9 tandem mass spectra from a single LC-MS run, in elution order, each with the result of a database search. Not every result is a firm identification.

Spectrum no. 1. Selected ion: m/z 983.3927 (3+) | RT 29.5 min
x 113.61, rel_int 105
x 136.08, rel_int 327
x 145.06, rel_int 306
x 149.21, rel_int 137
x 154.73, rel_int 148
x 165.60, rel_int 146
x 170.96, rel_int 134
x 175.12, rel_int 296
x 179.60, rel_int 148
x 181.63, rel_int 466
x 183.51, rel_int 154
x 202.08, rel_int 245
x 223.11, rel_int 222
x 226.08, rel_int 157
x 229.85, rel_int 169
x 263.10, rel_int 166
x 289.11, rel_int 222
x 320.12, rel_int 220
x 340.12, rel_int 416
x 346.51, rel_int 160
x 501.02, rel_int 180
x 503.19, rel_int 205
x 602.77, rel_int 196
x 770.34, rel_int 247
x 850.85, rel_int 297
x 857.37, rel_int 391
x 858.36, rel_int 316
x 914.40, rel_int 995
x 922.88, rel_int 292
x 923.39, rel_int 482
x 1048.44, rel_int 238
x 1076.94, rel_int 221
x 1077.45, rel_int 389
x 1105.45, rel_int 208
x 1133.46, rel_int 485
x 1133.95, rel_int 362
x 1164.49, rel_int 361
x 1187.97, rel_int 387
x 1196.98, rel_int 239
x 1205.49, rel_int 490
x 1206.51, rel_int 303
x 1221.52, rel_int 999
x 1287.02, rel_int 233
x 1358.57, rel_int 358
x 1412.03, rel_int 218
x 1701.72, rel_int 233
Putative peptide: none found

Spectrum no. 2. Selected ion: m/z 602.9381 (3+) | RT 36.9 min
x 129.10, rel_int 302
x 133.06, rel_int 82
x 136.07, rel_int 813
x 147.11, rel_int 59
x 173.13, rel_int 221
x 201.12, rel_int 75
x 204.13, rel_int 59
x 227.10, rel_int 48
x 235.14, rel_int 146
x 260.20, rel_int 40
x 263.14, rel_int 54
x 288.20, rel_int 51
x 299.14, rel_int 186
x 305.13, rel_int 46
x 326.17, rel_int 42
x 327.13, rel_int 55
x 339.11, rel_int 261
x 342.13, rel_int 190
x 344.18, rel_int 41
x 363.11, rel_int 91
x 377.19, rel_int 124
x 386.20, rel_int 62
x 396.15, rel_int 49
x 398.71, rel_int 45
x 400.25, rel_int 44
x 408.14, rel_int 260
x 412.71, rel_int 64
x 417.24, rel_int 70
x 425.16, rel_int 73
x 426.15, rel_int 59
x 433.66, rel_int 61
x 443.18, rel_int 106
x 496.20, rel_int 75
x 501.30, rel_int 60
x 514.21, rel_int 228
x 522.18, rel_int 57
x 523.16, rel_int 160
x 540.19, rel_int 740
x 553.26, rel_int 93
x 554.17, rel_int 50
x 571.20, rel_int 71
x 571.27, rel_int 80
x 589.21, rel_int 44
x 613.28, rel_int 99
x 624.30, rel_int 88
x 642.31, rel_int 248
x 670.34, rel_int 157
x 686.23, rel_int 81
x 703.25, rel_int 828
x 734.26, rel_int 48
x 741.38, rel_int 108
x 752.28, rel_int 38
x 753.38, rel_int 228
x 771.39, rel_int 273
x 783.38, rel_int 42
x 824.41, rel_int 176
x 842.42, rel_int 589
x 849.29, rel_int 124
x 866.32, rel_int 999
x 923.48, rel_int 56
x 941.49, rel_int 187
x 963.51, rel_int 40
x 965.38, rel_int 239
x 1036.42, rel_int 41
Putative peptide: unassigned

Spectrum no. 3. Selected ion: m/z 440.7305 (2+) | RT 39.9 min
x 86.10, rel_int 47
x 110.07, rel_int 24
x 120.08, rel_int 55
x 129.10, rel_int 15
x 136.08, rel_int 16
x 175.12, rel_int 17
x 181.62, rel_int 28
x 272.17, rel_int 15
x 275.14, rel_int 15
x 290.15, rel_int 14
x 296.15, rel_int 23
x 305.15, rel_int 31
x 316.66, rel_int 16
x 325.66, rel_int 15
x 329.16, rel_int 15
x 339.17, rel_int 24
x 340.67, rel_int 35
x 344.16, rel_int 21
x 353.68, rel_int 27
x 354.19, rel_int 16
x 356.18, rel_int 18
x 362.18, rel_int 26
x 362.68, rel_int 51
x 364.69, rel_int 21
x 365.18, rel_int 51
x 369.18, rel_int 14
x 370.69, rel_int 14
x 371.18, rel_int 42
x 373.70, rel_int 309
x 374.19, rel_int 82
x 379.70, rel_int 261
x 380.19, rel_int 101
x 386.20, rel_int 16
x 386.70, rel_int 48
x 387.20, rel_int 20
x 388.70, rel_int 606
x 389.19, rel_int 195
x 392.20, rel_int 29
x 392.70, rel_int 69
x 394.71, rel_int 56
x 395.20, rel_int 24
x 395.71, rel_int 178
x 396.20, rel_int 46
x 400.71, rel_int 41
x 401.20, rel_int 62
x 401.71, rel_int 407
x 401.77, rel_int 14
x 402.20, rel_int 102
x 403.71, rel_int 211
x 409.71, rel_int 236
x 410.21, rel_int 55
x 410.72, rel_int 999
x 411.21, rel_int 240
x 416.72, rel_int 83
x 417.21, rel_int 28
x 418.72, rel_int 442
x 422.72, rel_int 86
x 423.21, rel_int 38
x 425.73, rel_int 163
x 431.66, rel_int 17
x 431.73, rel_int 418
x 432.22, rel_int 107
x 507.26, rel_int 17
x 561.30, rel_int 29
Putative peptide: unassigned

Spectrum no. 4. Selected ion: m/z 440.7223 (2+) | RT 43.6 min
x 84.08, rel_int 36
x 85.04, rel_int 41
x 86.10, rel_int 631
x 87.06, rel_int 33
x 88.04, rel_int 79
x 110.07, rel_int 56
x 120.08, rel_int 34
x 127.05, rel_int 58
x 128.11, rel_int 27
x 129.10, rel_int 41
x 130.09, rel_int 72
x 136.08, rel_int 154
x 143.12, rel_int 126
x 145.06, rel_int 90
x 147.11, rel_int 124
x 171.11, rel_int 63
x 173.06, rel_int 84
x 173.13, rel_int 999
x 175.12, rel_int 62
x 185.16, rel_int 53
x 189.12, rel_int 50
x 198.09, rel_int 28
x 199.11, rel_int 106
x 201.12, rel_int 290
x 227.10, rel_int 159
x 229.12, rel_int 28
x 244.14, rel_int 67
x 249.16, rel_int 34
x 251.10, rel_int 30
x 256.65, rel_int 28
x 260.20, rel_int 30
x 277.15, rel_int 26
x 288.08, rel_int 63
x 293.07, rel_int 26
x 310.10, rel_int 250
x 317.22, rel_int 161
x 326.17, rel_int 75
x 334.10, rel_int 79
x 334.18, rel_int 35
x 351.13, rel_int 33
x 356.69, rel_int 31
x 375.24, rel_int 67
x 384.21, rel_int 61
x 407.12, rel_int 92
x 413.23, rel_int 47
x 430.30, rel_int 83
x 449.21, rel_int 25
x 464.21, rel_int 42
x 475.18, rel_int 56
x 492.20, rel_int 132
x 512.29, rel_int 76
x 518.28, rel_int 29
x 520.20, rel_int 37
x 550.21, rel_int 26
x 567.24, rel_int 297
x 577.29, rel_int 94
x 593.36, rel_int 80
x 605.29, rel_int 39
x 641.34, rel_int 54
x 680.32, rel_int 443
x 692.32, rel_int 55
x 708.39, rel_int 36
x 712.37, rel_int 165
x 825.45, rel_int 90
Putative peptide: DGDYIGIK [very likely, 95%]
Monoisotopic mass: 879.4338 Da
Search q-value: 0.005
Ion assignments: 84.08 is immonium K-NH3; 86.10 is immonium L/I; 88.04 is a1+; 129.10 is y1-H2O+; 130.09 is y1-NH3+; 136.08 is immonium Y; 145.06 is a2+; 147.11 is y1+; 173.06 is b2+; 260.20 is y2+; 288.08 is b3+; 317.22 is y3+; 334.18 is int. YIG; 430.30 is y4+; 449.21 is int. GDYI; 593.36 is y5+; 708.39 is y6+
Probably co-isolated: VAPEVIAEHTVR (3+), giving 171.11 is b2+; 175.12 is y1+; 375.24 is y3+; 512.29 is y4+; 641.34 is y5+; 712.37 is y6+; 825.45 is y7+

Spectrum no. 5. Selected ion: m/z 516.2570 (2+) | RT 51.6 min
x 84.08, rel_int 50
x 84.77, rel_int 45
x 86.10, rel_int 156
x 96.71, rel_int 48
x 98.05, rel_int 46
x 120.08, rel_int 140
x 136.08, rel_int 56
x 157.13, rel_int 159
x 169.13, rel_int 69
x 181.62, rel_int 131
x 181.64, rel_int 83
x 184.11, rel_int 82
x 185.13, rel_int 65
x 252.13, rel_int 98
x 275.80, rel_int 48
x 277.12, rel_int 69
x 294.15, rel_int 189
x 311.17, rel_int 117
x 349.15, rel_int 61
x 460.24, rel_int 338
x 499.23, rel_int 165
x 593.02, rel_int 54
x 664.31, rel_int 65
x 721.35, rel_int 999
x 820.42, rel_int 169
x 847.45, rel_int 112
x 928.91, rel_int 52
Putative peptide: NPVGGFPMGR [very likely, 90%]
Monoisotopic mass: 1030.5018 Da
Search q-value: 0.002
Ion assignments: 120.08 is immonium F; 184.11 is a2+; 294.15 is b3-NH3+; 311.17 is b3+; 460.24 is y4+; 721.35 is y7+; 820.42 is y8+

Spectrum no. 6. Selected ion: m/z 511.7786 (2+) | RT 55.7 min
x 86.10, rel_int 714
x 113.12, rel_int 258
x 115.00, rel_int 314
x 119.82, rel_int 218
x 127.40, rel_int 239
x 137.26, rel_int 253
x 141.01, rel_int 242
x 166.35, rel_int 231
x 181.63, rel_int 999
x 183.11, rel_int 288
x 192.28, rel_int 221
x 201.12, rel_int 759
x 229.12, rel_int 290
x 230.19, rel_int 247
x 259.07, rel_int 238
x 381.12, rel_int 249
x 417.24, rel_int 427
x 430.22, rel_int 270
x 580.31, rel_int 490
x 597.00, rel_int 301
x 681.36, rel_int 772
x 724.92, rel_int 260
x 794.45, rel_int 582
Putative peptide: EVLTYIER [very likely, 85%]
Monoisotopic mass: 1021.5444 Da
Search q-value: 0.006
Ion assignments: 86.10 is immonium L/I; 201.12 is a2+; 229.12 is b2+; 417.24 is y3+; 580.31 is y4+; 681.36 is y5+; 794.45 is y6+

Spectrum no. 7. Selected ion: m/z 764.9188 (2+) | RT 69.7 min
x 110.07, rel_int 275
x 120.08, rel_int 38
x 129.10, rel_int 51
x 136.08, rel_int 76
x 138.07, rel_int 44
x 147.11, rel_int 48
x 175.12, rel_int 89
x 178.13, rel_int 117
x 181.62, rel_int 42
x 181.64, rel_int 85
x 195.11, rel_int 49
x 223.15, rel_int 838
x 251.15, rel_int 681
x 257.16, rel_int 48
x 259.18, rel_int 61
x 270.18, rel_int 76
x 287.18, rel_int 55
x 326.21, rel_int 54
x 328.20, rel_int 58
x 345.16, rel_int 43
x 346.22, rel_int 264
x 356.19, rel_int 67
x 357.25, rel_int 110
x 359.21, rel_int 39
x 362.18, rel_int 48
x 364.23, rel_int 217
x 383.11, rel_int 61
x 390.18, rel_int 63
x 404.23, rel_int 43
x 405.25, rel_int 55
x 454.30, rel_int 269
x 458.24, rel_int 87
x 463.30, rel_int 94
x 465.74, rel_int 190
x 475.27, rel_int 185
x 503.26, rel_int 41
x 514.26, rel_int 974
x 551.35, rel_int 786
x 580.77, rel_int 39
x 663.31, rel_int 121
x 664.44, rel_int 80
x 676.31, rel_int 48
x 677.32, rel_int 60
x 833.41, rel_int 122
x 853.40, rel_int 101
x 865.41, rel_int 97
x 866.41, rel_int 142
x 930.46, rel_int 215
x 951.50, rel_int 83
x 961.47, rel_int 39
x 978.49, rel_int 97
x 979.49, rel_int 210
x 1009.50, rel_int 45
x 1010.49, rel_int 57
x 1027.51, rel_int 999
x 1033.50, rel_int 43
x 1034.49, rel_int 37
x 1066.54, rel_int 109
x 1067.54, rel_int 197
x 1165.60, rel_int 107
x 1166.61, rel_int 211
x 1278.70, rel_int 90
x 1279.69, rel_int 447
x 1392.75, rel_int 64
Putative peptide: unassigned

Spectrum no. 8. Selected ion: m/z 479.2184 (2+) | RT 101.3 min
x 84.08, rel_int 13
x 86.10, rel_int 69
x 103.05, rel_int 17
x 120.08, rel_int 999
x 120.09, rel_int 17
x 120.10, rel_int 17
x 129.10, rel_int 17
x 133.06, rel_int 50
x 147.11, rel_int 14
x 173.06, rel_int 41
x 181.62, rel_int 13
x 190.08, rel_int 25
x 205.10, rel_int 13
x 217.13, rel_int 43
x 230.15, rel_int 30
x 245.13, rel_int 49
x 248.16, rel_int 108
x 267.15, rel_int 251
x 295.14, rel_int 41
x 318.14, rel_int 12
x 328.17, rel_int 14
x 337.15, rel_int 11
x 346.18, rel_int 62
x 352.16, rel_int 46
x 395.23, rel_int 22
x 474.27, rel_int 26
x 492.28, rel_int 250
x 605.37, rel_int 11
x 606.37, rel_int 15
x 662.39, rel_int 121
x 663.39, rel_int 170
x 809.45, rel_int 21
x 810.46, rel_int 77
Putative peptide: no reliable match

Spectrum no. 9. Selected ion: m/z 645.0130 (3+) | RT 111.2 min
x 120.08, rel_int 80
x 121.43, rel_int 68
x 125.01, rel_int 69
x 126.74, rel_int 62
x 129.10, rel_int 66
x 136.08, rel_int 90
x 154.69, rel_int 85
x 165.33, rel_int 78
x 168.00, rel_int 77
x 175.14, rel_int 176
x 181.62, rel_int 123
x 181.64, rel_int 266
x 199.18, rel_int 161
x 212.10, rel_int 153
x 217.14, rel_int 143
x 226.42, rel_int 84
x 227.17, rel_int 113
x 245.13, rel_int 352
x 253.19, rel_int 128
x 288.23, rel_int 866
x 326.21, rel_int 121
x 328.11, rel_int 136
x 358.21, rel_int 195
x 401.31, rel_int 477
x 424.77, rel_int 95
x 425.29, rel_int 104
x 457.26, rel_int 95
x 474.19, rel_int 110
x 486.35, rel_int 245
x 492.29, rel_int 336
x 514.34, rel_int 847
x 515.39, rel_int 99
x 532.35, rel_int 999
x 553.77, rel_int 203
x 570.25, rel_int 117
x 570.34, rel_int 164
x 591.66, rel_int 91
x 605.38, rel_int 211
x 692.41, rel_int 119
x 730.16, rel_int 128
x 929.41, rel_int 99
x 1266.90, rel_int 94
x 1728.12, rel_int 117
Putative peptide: LITELIGSPDDSSLGFLR [very likely, 90%]
Monoisotopic mass: 1932.0204 Da
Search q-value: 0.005
Ion assignments: 120.08 is immonium F; 199.18 is a2+; 227.17 is b2+; 457.26 is b4+; 492.29 is y4+; 553.77 is y10++; 570.34 is b5+; 605.38 is y5+; 692.41 is y6+

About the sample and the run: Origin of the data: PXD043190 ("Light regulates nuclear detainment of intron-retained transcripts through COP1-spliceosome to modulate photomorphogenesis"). The biological source of the sample is Arabidopsis thaliana. Sample conditions: genotype: DCS2 overexpression (YFP tag); treatment: immunoprecipitation bait DCS2 (YFP tag). Proteins were digested with trypsin. The measurements used Orbitrap Fusion as the mass spectrometer and HCD for fragmentation.